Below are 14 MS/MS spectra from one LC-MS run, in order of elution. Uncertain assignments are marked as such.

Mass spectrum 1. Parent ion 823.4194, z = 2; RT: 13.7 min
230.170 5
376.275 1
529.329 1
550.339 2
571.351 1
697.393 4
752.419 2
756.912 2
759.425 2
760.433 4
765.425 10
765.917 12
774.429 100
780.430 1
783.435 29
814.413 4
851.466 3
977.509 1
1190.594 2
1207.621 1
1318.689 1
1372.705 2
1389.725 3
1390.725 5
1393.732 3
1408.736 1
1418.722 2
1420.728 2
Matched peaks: 230.170 -> cleaved tag; 376.275 -> y1; 550.339 -> y3; 571.351 -> b4; 697.393 -> b6-H3PO4; 774.429 -> precursor-H3PO4++; 780.430 -> y5; 814.413 -> precursor-H2O++; 851.466 -> y6; 977.509 -> y8-H3PO4
Suggested sequence: [TMT6plex]-AGGRGS[Phospho]ATESSK[TMT6plex]
Confidence: 90%
Cleavages seen: 5 of 11; Organism: Mus musculus; Measured neutral mass: 1644.824 Da

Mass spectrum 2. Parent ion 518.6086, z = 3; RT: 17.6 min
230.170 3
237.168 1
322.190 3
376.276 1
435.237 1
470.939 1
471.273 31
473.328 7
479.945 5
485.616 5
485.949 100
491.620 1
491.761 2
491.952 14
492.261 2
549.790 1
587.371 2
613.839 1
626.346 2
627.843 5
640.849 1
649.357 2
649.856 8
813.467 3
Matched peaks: 230.170 -> cleaved tag; 237.168 -> y2++; 322.190 -> b4-H3PO4++; 376.276 -> y1; 435.237 -> b6-H3PO4++; 473.328 -> y2; 485.949 -> precursor-H3PO4+++; 492.261 -> b7-H3PO4++; 587.371 -> y3; 813.467 -> y5
Suggested sequence: [TMT6plex]-S[Phospho]TSRPENPK[TMT6plex]
Confidence: 50%
Runners-up: [TMT6plex]-STS[Phospho]RPENPK[TMT6plex] (30%); [TMT6plex]-ST[Phospho]SRPENPK[TMT6plex] (15%)
Organism: Mus musculus; Measured neutral mass: 1552.804 Da

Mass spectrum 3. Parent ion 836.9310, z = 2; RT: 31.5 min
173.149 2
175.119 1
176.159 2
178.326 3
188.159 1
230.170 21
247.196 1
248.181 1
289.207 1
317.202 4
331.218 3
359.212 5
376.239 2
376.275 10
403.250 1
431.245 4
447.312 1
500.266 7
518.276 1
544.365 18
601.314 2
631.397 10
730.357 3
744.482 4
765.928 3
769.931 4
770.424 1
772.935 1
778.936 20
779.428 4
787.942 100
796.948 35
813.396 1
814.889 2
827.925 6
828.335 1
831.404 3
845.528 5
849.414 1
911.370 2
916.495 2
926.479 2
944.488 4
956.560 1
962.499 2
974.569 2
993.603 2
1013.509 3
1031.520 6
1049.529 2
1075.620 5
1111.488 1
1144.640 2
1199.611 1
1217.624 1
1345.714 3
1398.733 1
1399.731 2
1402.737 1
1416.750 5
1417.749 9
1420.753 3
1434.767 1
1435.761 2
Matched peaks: 230.170 -> cleaved tag; 289.207 -> a1; 317.202 -> b1; 376.275 -> y1; 403.250 -> a2; 431.245 -> b2; 447.312 -> y2; 500.266 -> b3-H3PO4; 544.365 -> y3; 601.314 -> b4-H3PO4; 631.397 -> y4; 730.357 -> b5-H3PO4; 744.482 -> y5; 787.942 -> precursor-H3PO4++; 827.925 -> precursor-H2O++; 828.335 -> b5; 831.404 -> b6-H3PO4; 845.528 -> y6; 911.370 -> b6-H2O; 944.488 -> b7-H3PO4; 956.560 -> y7-H2O; 974.569 -> y7; 1031.520 -> b8-H3PO4; 1075.620 -> y8; 1111.488 -> b8-H2O; 1144.640 -> y9-H3PO4; 1199.611 -> b10-H3PO4
Suggested sequence: [TMT6plex]-SNS[Phospho]TETLSPAK[TMT6plex]
Confidence: 85%
Runners-up: [TMT6plex]-SNST[Phospho]ETLSPAK[TMT6plex] (10%)
Cleavages seen: 10 of 10; Organism: Mus musculus; Measured neutral mass: 1671.847 Da

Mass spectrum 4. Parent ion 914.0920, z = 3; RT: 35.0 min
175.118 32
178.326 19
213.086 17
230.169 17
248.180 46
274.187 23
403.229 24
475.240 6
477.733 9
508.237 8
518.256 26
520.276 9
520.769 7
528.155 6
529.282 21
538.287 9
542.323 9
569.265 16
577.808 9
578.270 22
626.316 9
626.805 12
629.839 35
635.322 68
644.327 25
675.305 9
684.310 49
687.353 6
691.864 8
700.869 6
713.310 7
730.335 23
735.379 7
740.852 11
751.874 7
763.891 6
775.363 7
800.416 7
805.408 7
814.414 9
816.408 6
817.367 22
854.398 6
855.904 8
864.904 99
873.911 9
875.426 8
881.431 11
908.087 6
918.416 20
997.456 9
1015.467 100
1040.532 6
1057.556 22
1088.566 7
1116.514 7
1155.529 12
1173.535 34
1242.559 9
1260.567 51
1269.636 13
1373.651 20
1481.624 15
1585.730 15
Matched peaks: 175.118 -> y1; 213.086 -> PD internal; 230.169 -> cleaved tag; 274.187 -> y2; 403.229 -> y3; 477.733 -> b6++; 508.237 -> y9++; 518.256 -> y4; 529.282 -> b8-H3PO4++; 542.323 -> b3-H3PO4; 569.265 -> b8-H2O++; 577.808 -> b9-H3PO4++; 578.270 -> b8++; 635.322 -> b10-H3PO4++; 675.305 -> b10-H2O++; 684.310 -> b10++; 691.864 -> b11-H3PO4++; 713.310 -> y6-NH3; 730.335 -> y6; 735.379 -> b4-H2O; 740.852 -> b11++; 763.891 -> b13-H3PO4++; 775.363 -> b12-H2O++; 814.414 -> b14-H3PO4++; 817.367 -> y7; 854.398 -> b14-H2O++; 881.431 -> precursor-H3PO4+++; 908.087 -> precursor-H2O+++; 918.416 -> y8; 997.456 -> y9-H2O; 1015.467 -> y9; 1057.556 -> b8-H3PO4; 1116.514 -> y10; 1155.529 -> b8; 1173.535 -> y11; 1242.559 -> y12-H2O; 1260.567 -> y12; 1269.636 -> b10-H3PO4; 1373.651 -> y13; 1585.730 -> y15
Suggested sequence: [TMT6plex]-S[Phospho]RSLSNSNPDISGTPTSPDDEVR
Confidence: 45%
Runners-up: [TMT6plex]-SRS[Phospho]LSNSNPDISGTPTSPDDEVR (30%); [TMT6plex]-SRSLS[Phospho]NSNPDISGTPTSPDDEVR (20%)
Organism: Mus musculus; Measured neutral mass: 2739.254 Da

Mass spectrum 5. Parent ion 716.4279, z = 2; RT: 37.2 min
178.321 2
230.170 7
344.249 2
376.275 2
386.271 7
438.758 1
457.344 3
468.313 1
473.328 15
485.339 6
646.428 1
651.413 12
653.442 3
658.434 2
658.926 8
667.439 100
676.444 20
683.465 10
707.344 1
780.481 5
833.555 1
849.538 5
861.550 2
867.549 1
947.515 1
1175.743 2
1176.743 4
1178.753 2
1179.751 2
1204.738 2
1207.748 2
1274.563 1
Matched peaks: 230.170 -> cleaved tag; 376.275 -> y1; 386.271 -> b1; 457.344 -> a2; 468.313 -> b2-NH3; 473.328 -> y2; 485.339 -> b2; 651.413 -> b4-H3PO4; 667.439 -> precursor-H3PO4++; 683.465 -> y4; 849.538 -> y6-H3PO4; 861.550 -> b6-H3PO4; 947.515 -> y6
Suggested sequence: [TMT6plex]-RVPS[Phospho]PLPK[TMT6plex]
Confidence: 99%
Cleavages seen: 5 of 7; Organism: Mus musculus; Measured neutral mass: 1430.841 Da

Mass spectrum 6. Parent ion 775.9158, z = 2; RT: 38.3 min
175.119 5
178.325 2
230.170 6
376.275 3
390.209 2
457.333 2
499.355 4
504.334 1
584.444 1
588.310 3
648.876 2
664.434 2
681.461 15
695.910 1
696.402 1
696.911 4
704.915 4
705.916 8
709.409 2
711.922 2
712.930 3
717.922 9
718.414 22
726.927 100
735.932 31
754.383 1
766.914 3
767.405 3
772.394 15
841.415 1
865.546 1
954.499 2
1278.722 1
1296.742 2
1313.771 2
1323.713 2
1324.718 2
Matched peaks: 175.119 -> y1; 230.170 -> cleaved tag; 390.209 -> y3; 499.355 -> b2; 584.444 -> a3; 588.310 -> y5; 681.461 -> b4-H3PO4; 726.927 -> precursor-H3PO4++; 754.383 -> y7-H2O; 766.914 -> precursor-H2O++; 767.405 -> precursor-NH3++; 772.394 -> y7; 841.415 -> y8-H3PO4; 865.546 -> b6-H3PO4; 954.499 -> y9-H3PO4
Suggested sequence: [TMT6plex]-LRLS[Phospho]PSPTSQR
Confidence: 98%
Cleavages seen: 5 of 10; Organism: Mus musculus; Measured neutral mass: 1549.817 Da

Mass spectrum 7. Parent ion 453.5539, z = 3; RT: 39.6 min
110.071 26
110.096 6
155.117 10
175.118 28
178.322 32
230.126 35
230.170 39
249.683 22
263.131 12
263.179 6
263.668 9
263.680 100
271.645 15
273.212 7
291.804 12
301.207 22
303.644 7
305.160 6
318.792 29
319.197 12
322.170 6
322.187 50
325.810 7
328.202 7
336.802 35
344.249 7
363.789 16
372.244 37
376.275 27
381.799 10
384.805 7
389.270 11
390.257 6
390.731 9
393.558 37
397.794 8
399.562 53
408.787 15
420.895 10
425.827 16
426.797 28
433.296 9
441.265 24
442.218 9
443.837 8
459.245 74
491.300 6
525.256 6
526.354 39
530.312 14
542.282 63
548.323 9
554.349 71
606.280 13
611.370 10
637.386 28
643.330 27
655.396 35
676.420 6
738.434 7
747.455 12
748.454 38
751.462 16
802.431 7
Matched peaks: 110.071 -> imm(H); 175.118 -> y1; 230.126 -> y3++; 230.170 -> cleaved tag; 271.645 -> y4-CH4SO++; 273.212 -> a1; 301.207 -> b1; 303.644 -> y4++; 305.160 -> y2-NH3; 322.187 -> y2; 344.249 -> a2; 372.244 -> b2; 420.895 -> precursor-H3PO4+++; 441.265 -> b3-H3PO4; 442.218 -> y3-NH3; 459.245 -> y3; 542.282 -> y4-CH4SO; 554.349 -> b4-H3PO4; 606.280 -> y4; 643.330 -> y5-CH4SO; 655.396 -> b5-H3PO4; 802.431 -> b6-H3PO4
Suggested sequence: [TMT6plex]-AAS[Phospho]LTM[Oxidation]HFR
Confidence: 98%
Cleavages seen: 6 of 8; Organism: Mus musculus; Measured neutral mass: 1357.640 Da

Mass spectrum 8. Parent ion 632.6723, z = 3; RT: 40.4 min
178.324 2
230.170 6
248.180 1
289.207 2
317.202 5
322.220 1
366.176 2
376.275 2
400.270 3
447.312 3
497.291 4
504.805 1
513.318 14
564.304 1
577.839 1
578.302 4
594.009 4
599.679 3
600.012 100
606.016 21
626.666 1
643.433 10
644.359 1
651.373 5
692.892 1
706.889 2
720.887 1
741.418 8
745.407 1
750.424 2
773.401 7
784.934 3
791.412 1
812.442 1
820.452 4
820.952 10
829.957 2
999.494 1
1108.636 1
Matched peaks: 230.170 -> cleaved tag; 289.207 -> a1; 317.202 -> b1; 322.220 -> y4++; 376.275 -> y1; 400.270 -> y5++; 447.312 -> y2; 497.291 -> b3-H3PO4; 504.805 -> y7-NH3++; 513.318 -> y7++; 577.839 -> y8++; 578.302 -> b8-H3PO4++; 600.012 -> precursor-H3PO4+++; 626.666 -> precursor-H2O+++; 643.433 -> y4; 644.359 -> b4-H3PO4; 651.373 -> y9++; 692.892 -> y10-H3PO4++; 741.418 -> y11-H3PO4++; 773.401 -> b5-H3PO4; 999.494 -> b7-H3PO4
Suggested sequence: [TMT6plex]-SPT[Phospho]FEPERPVAK[TMT6plex]
Confidence: 98%
Cleavages seen: 8 of 11; Organism: Mus musculus; Measured neutral mass: 1894.995 Da

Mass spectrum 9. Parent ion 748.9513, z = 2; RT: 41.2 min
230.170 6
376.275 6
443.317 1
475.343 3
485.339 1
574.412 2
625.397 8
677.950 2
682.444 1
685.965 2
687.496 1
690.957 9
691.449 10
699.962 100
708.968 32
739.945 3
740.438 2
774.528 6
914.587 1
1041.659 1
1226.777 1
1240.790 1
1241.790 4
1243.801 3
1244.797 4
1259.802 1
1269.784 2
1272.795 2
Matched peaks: 230.170 -> cleaved tag; 376.275 -> y1; 475.343 -> y2; 485.339 -> b2; 574.412 -> y3; 625.397 -> b4-H3PO4; 687.496 -> y4; 699.962 -> precursor-H3PO4++; 739.945 -> precursor-H2O++; 740.438 -> precursor-NH3++; 774.528 -> y5; 914.587 -> y7-H3PO4
Suggested sequence: [TMT6plex]-VRGT[Phospho]SLVVK[TMT6plex]
Confidence: 95%
Cleavages seen: 6 of 8; Organism: Mus musculus; Measured neutral mass: 1495.888 Da

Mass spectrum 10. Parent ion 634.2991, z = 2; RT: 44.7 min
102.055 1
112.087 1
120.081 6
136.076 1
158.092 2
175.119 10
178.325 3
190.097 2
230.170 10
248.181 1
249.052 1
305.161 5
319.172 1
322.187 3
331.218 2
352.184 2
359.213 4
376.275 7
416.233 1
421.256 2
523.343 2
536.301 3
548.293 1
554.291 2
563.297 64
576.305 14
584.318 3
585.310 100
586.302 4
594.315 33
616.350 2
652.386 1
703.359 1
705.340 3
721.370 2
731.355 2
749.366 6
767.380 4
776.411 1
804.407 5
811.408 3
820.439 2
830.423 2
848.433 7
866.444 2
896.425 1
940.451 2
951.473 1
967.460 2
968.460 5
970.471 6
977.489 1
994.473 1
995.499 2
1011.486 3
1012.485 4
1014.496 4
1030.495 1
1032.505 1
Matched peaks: 102.055 -> imm(E); 112.087 -> imm(R-NH3); 120.081 -> imm(F); 136.076 -> imm(Y); 158.092 -> y1-NH3; 175.119 -> y1; 230.170 -> cleaved tag; 305.161 -> y2-NH3; 322.187 -> y2; 331.218 -> a1; 359.213 -> b1; 416.233 -> b2; 421.256 -> y3; 584.318 -> y4; 585.310 -> precursor-H3PO4++; 586.302 -> b4-H3PO4; 749.366 -> b5-H3PO4; 811.408 -> y7-H3PO4; 848.433 -> b6-H3PO4; 995.499 -> b7-H3PO4
Suggested sequence: [TMT6plex]-EGTS[Phospho]YVFR
Confidence: 60%
Runners-up: [TMT6plex]-EGT[Phospho]SYVFR (35%)
Organism: Mus musculus; Measured neutral mass: 1266.584 Da

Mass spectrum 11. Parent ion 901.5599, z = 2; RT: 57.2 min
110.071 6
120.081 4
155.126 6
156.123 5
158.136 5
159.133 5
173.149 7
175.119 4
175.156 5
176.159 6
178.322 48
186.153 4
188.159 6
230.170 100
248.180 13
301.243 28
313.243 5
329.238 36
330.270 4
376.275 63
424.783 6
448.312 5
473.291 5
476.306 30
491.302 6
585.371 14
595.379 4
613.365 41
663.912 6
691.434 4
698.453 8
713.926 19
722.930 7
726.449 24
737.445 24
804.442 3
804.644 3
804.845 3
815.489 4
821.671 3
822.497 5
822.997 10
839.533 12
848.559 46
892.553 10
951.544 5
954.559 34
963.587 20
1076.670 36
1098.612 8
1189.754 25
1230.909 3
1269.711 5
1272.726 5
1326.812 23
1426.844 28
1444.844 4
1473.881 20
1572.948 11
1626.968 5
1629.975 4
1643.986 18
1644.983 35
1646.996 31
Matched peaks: 110.071 -> imm(H); 120.081 -> imm(F); 230.170 -> cleaved tag; 301.243 -> a1; 329.238 -> b1; 376.275 -> y1; 448.312 -> a2; 473.291 -> y2-H2O; 476.306 -> b2; 491.302 -> y2; 585.371 -> a3; 595.379 -> y6++; 613.365 -> b3; 663.912 -> y7++; 698.453 -> a4; 713.926 -> b8++; 726.449 -> b4; 737.445 -> y8++; 839.533 -> b5; 848.559 -> y3; 892.553 -> precursor-H2O++; 954.559 -> b6; 963.587 -> y4; 1076.670 -> y5; 1189.754 -> y6; 1326.812 -> y7; 1426.844 -> b8; 1473.881 -> y8
Suggested sequence: [TMT6plex]-VFHILDK[TMT6plex]DK[TMT6plex]
Confidence: 99%
Cleavages seen: 8 of 8; Organism: Mus musculus; Measured neutral mass: 1801.105 Da

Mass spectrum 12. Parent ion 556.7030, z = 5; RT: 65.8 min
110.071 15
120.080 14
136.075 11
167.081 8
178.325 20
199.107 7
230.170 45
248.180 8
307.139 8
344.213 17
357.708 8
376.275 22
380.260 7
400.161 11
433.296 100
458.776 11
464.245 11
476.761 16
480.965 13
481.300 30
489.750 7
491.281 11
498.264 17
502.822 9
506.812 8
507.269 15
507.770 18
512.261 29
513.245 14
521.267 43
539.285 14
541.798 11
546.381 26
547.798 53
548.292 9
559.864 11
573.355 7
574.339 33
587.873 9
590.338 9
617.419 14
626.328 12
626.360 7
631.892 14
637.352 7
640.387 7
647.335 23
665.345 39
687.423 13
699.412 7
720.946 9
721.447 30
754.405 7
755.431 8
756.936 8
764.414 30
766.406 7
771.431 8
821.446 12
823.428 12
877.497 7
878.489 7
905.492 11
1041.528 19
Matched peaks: 120.080 -> imm(F); 136.075 -> imm(Y); 230.170 -> cleaved tag; 344.213 -> b1; 376.275 -> y1; 433.296 -> y2; 491.281 -> b2; 546.381 -> y3; 617.419 -> y4; 637.352 -> a4; 647.335 -> b4-H2O; 665.345 -> b4; 699.412 -> b8++; 764.414 -> b5; 821.446 -> b10++; 877.497 -> b6; 905.492 -> b12-H3PO4++
Suggested sequence: [TMT6plex]-NFSSVLYK[TMT6plex]EDVS[Phospho]PGTAIGK[TMT6plex]
Confidence: 90%
Runners-up: [TMT6plex]-NFSSVLYK[TMT6plex]EDVSPGT[Phospho]AIGK[TMT6plex] (10%)
Cleavages seen: 11 of 18; Organism: Mus musculus; Measured neutral mass: 2778.479 Da

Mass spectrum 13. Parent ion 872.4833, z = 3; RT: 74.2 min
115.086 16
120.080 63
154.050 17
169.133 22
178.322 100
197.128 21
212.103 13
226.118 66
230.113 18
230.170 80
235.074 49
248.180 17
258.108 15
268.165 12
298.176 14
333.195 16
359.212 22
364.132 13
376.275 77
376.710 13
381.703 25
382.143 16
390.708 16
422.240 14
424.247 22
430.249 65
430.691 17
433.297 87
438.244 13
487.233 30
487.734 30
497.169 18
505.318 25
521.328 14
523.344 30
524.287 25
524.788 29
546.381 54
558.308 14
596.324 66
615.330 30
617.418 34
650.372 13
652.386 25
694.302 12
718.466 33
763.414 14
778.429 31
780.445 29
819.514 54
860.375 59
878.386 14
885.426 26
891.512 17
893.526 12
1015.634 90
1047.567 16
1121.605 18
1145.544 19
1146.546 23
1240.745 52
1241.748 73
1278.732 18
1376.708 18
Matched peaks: 230.170 -> cleaved tag; 298.176 -> PSI internal; 359.212 -> b1; 376.275 -> y1; 422.240 -> PQPV internal; 430.249 -> b2; 433.297 -> y2; 546.381 -> y3; 596.324 -> b4-H3PO4; 617.418 -> y4; 694.302 -> b4; 718.466 -> y5; 819.514 -> y6; 860.375 -> b6-H2O; 878.386 -> b6; 1015.634 -> y8; 1145.544 -> b9-H2O; 1146.546 -> b9-H2O iso1; 1240.745 -> y10; 1241.748 -> y10 iso1
Suggested sequence: [TMT6plex]-EAPS[Phospho]PSIATVLPQPVTTALGK[TMT6plex]
Confidence: 99%
Cleavages seen: 12 of 20; Organism: Mus musculus; Measured neutral mass: 2614.428 Da

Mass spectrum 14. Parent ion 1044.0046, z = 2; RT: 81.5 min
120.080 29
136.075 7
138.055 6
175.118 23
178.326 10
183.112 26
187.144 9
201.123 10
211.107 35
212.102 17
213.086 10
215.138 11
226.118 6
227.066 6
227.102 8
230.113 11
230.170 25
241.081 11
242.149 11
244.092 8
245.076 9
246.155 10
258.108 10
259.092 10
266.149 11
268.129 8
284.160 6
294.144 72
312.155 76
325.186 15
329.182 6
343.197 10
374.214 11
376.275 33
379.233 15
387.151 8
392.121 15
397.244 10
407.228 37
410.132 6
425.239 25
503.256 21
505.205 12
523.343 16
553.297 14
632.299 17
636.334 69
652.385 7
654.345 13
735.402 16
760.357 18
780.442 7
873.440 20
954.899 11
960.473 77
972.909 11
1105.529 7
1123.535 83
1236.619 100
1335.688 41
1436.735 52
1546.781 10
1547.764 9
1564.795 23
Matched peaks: 136.075 -> imm(Y); 175.118 -> y1; 183.112 -> VT-H2O internal; 187.144 -> TL-CO internal; 201.123 -> VT internal; 211.107 -> b2-H3PO4; 212.102 -> QT-H2O internal; 215.138 -> TL internal; 230.113 -> QT internal; 241.081 -> EE-H2O internal; 242.149 -> LQ internal; 246.155 -> y2; 258.108 -> QE internal; 259.092 -> EE internal; 312.155 -> b3-H3PO4; 325.186 -> TLQ-H2O internal; 329.182 -> QTV internal; 343.197 -> TLQ internal; 374.214 -> y3; 387.151 -> QEE internal; 392.121 -> b3-H2O; 410.132 -> b3; 425.239 -> b4-H3PO4; 503.256 -> y4; 505.205 -> b4-H2O; 553.297 -> b5-H3PO4; 632.299 -> y5; 654.345 -> b6-H3PO4; 760.357 -> y6; 873.440 -> y7; 960.473 -> y8; 1105.529 -> y9-H2O; 1123.535 -> y9; 1236.619 -> y10; 1335.688 -> y11; 1436.735 -> y12; 1546.781 -> y13-H2O; 1547.764 -> y13-NH3; 1564.795 -> y13
Suggested sequence: [Acetyl]-S[Phospho]VTLQTVLYSLQEEQAR
Confidence: 98%
Cleavages seen: 14 of 16; Organism: Mus musculus; Measured neutral mass: 2085.995 Da

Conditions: This one is from Mus musculus. Experimental condition: strain: C57BL/6J; material: quadriceps muscle; extract: TiO2 phosphopeptide enrichment (acetyl-lysine flow-through); sex: female; mixed groups: young, aged, aged + Corylin, pooled reference. Protease used: trypsin. Acquired on Orbitrap Fusion Lumos.